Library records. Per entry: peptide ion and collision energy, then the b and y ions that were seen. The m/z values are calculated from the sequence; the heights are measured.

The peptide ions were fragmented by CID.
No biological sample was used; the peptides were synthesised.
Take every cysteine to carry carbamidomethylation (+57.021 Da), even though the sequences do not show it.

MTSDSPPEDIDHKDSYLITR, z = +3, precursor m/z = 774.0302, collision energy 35
233.095 4 b2
276.167 2 y2
320.127 1 b3
333.203 1 y5++
389.251 2 y3
434.232 1 y7++
435.154 5 b4
498.280 8 y8++
502.335 2 y4
522.186 7 b5
566.809 22 y9++
619.239 4 b6
624.323 7 y10++
663.269 1 b12++
665.398 9 y5
680.865 7 y11++
716.292 7 b7
727.317 2 b13++
738.378 14 y12++
752.430 17 y6
802.899 2 y13++
828.346 1 b15++
845.335 1 b8
851.426 12 y14++
867.457 6 y7
899.952 100 y15++
943.468 45 y16++
960.362 3 b9
995.552 2 y8
1000.982 20 y17++
1022.962 1 b18++
1044.498 79 y18++
1073.446 2 b10
1073.486 2 b19++
1132.611 4 y9
1188.473 3 b11
1247.638 1 y10
1325.531 1 b12
1360.722 1 y11
1475.749 1 y12

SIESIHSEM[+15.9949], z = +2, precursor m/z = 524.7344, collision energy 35
166.053 7 y1
201.123 28 b2
260.097 1 y4++
295.096 3 y2
316.639 1 y5++
330.166 9 b3
334.174 1 b6++
360.155 1 y6++
382.128 5 y3
417.198 3 b4
424.676 21 y7++
442.211 1 b8++
481.218 3 y8++
519.187 4 y4
530.282 1 b5
632.271 8 y5
667.341 6 b6
719.303 40 y6
754.373 3 b7
848.345 100 y7
883.416 18 b8
961.430 1 y8

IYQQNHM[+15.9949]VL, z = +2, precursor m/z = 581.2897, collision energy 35
231.170 2 y2
258.136 1 y4++
277.155 9 b2
379.187 1 y6++
392.690 1 b6++
405.213 6 b3
443.216 15 y7++
466.208 13 b7++
515.742 100 b8++
524.748 14 y8++
533.272 4 b4
629.308 8 y5
647.315 2 b5
757.366 11 y6
784.374 3 b6
885.425 22 y7
931.409 3 b7
1030.477 3 b8
1048.488 2 y8

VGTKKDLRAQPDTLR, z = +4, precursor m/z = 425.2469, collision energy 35
144.605 1 y2++
157.097 2 b2
172.116 1 b5+++
175.119 5 y1
193.624 1 b4++
195.129 2 y3++
210.459 1 b6+++
248.153 1 b7+++
252.642 1 y4++
257.671 3 b5++
258.145 3 b3
288.203 14 y2
319.514 1 y8+++
323.866 1 b9+++
365.198 1 y6++
371.727 1 b7++
386.240 1 b4
389.251 66 y3
400.717 3 y7++
478.767 3 y8++
485.296 2 b9++
504.278 15 y4
533.637 5 y14+++
535.309 67 y9++
549.325 100 b10++
592.823 11 y10++
597.851 3 b11++
601.330 11 y5
629.362 6 b6
655.365 11 b12++
656.870 7 y11++
705.889 4 b13++
720.918 1 y12++
729.389 1 y6
742.446 1 b7
762.431 1 b14++
771.442 1 y13++
799.952 1 y14++
800.426 1 y7
898.547 1 b8
956.527 1 y8
969.584 1 b9
1069.611 1 y9
1097.643 1 b10

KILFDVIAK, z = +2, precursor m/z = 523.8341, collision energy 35
147.113 1 y1
218.150 6 y2
242.186 7 b2
273.168 1 y5++
309.186 1 b5++
331.234 2 y3
346.703 1 y6++
355.270 4 b3
403.245 1 y7++
415.263 1 b7++
430.302 18 y4
450.781 1 b8++
459.787 1 y8++
502.339 4 b4
545.329 6 y5
617.366 16 b5
692.398 25 y6
716.434 3 b6
805.482 100 y7
829.518 9 b7
900.555 9 b8
918.566 66 y8